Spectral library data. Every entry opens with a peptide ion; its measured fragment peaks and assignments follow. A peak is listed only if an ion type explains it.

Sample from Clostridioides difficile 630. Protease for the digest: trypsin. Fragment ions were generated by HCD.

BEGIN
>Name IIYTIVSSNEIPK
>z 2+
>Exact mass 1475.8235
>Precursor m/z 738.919
| mz | Height | label |
| :--- | :--- | :--- |
| 136.076 | 6098 | immonium Y |
| 147.112 | 1760 | y1+ |
| 199.180 | 8432 | a2+ |
| 215.138 | 1817 | internal TI |
| 227.175 | 8593 | b2+ |
| 244.166 | 9999 | y2+ |
| 265.118 | 2236 | internal YT |
| 473.274 | 2929 | b4-H2O+ |
| 491.287 | 3120 | b4+ |
| 687.360 | 2026 | y6+ |
| 774.395 | 5253 | y7+ |
| 873.464 | 7035 | y8+ |
| 986.544 | 2585 | y9+ |
| 1087.602 | 1910 | y10+ |
END
Confidence: secure

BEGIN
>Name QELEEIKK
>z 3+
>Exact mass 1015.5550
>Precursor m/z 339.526
| mz | Height | label |
| :--- | :--- | :--- |
| 101.071 | 311 | a1+ |
| 102.055 | 4233 | immonium E |
| 129.102 | 9999 | y1-H2O+ |
| 130.087 | 3005 | y1-NH3+ |
| 147.113 | 3757 | y1+ |
| 194.649 | 1422 | y3++ |
| 215.140 | 2412 | internal EL-CO |
| 225.124 | 239 | internal EL-H2O |
| 240.098 | 2309 | b2-H2O+ |
| 241.082 | 1922 | b2-NH3+ |
| 242.185 | 879 | internal IK |
| 243.134 | 1542 | internal EL |
| 250.166 | 1482 | y4-H2O++ |
| 257.196 | 1111 | y2-H2O+ |
| 258.181 | 809 | y2-NH3+ |
| 259.092 | 809 | internal EE |
| 275.209 | 3681 | y2+ |
| 314.687 | 3789 | y5-H2O++ |
| 333.523 | 2178 | precursor-H2O+++ |
| 353.183 | 2807 | b3-H2O+ |
| 354.166 | 1047 | b3-NH3+ |
| 371.230 | 344 | y6-H2O++ |
| 372.179 | 903 | internal ELE |
| 380.234 | 1350 | y6++ |
| 388.294 | 1994 | y3+ |
| 435.746 | 436 | y7-H2O++ |
| 482.224 | 1887 | b4-H2O+ |
| 499.322 | 980 | y4-H2O+ |
| 500.270 | 267 | internal EEIK |
| 517.335 | 2303 | y4+ |
| 611.266 | 1062 | b5-H2O+ |
| 628.367 | 1087 | y5-H2O+ |
| 646.377 | 2824 | y5+ |
END
Confidence: secure

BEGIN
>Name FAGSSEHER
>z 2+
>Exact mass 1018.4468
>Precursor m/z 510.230
| mz | Height | label |
| :--- | :--- | :--- |
| 101.071 | 188 | internal AG-CO |
| 110.071 | 232 | immonium H |
| 120.081 | 9999 | immonium F |
| 129.065 | 207 | internal AG |
| 175.119 | 1548 | y1+ |
| 191.118 | 4494 | a2+ |
| 219.112 | 1667 | b2+ |
| 267.109 | 203 | internal EH |
| 276.135 | 296 | b3+ |
| 304.160 | 604 | y2+ |
| 329.153 | 211 | y5++ |
| 372.666 | 227 | y6++ |
| 392.174 | 173 | y7-H2O++ |
| 401.180 | 760 | y7++ |
| 427.686 | 224 | y8-H2O++ |
| 436.696 | 1065 | y8++ |
| 441.221 | 880 | y3+ |
| 553.233 | 203 | y4-NH3+ |
| 657.296 | 1190 | y5+ |
| 744.332 | 1631 | y6+ |
| 783.339 | 233 | y7-H2O+ |
| 784.331 | 646 | y7-NH3+ |
| 801.348 | 7299 | y7+ |
| 854.375 | 270 | y8-H2O+ |
| 872.386 | 2680 | y8+ |
END
Confidence: secure